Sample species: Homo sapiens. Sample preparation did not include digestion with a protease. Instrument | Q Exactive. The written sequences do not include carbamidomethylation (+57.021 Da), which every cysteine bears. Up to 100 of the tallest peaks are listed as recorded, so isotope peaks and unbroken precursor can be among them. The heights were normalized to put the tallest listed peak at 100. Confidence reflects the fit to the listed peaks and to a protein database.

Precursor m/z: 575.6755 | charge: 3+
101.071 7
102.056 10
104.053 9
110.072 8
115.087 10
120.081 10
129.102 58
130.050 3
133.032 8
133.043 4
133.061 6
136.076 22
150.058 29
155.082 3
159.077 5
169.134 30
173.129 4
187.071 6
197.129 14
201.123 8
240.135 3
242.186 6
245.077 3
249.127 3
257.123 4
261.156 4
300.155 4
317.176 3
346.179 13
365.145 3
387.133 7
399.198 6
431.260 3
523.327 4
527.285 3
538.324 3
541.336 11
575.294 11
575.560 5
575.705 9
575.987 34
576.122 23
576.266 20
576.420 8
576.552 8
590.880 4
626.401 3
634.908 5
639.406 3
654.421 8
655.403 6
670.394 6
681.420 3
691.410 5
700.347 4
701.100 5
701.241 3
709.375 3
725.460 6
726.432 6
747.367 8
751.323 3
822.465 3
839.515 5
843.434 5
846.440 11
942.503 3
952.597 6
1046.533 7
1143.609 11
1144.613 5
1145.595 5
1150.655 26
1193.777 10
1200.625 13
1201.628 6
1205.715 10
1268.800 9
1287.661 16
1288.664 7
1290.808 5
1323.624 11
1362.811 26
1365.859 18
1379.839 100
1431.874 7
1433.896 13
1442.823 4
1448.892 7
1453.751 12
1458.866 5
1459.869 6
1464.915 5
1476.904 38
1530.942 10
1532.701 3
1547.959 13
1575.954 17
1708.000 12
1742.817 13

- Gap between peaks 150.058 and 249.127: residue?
  Gap: 99.069 | Match: valine (V) | Residue mass: 99.068

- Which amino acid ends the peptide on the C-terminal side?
  That is methionine (M).

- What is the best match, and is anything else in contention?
  ADLKLLAKKAQAQPVM (confidence 99%)

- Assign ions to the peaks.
  101.07  imm(Q)
104.05  imm(M)
150.06  y1
159.08  a2
187.07  b2
249.13  y2
300.16  b3
346.18  y3
399.20  int(AQAQ)
523.33  b5-H2O
541.34  b5
590.88  b11²⁺
626.40  b12²⁺
654.42  b6
681.42  b13-H2O²⁺
725.46  b7
1362.81  b13-NH3
1379.84  b13
1448.89  a14
1458.87  b14-H2O
1459.87  b14-NH3
1476.90  b14
1547.96  a15
1575.95  b15

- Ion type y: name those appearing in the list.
  y1, y2 and y3.

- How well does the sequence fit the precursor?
  The m/z calculates to 575.6746, so the error is +1.6 ppm.